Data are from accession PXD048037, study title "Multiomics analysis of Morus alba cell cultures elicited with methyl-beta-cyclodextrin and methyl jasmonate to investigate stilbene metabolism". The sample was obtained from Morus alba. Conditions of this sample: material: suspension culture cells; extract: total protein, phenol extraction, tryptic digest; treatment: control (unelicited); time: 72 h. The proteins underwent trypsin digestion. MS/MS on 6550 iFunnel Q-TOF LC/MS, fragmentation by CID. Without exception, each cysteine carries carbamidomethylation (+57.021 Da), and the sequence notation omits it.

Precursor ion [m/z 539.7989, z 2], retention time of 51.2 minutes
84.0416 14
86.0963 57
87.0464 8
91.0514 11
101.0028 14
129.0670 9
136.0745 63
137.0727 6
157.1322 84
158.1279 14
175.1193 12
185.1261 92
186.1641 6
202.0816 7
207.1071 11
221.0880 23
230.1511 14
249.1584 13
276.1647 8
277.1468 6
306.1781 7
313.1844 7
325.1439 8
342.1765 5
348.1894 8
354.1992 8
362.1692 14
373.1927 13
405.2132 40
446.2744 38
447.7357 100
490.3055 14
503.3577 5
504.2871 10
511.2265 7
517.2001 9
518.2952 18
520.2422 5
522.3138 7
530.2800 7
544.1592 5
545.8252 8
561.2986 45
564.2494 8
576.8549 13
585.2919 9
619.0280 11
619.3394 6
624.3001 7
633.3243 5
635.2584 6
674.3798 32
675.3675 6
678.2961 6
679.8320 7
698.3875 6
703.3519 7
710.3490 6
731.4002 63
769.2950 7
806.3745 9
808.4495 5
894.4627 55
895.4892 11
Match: ALYGIDGITR
Match confidence: 0.99
Monoisotopic mass: 1077.5819 Da | Error: +1.3 ppm | Explained intensity: 64% | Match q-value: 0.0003 | Residues the ladder does not order: G7-I8
Assigned peaks: 447.7357 y8++, 185.1261 b2, 157.1322 a2, 136.0745 imm. Y, 731.4002 y7, 86.0963 imm. L/I, 894.4627 y8, 561.2986 y5, 405.2132 b4, 446.2744 y4, 674.3798 y6, 518.2952 b5, 175.1193 y1, 504.2871 y9++, 276.1647 y2, 348.1894 b3, 633.3243 b6